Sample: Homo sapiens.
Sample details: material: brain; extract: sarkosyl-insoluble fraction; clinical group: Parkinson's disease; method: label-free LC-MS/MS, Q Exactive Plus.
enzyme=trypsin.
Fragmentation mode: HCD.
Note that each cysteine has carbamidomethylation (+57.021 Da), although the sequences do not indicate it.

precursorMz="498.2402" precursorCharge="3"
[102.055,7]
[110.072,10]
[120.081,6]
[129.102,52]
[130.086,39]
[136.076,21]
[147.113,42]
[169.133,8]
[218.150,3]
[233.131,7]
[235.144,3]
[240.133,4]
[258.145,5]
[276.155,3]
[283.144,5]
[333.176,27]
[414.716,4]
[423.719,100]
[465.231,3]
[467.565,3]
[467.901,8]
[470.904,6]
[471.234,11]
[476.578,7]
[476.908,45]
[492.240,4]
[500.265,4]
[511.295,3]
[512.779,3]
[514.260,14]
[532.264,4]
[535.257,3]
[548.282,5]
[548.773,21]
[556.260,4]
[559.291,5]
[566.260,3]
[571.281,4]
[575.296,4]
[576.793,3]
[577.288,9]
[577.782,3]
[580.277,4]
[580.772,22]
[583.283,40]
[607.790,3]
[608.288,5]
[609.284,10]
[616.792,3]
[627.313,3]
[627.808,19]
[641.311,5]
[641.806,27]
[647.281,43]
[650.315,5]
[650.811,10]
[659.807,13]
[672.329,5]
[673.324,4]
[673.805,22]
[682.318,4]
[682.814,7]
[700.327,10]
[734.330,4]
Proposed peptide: M[+15.9949]IDRN[+0.9840]LREDGEK
Assignment confidence: 99%
PTMs: oxidation on M1 and deamidation on N5; Calculated monoisotopic mass: 1491.6988 Da; Precursor mass error: +0.0 ppm; Intensity explained: 63%; Cleavages seen: 5 of 11; Neutral mass: 1491.699 Da
Marked peaks: 102.06 -> immonium E | 129.10 -> y1-H2O+ | 130.09 -> y1-NH3+ | 147.11 -> y1+ | 233.13 -> a2+ | 258.15 -> y2-H2O+ | 276.16 -> y2+ | 333.18 -> y3+ | 414.72 -> y7-H2O++ | 423.72 -> y7++ | 476.91 -> p-CH4SO+++ | 492.24 -> p-H2O+++ | 514.26 -> int(N[+0.9840]LRE) | 580.77 -> b9++ | 583.28 -> b5-CH4SO+ | 607.79 -> y10-H2O++ | 608.29 -> y10-NH3++ | 609.28 -> b10++ | 616.79 -> y10++ | 647.28 -> b5+ | 673.81 -> b11++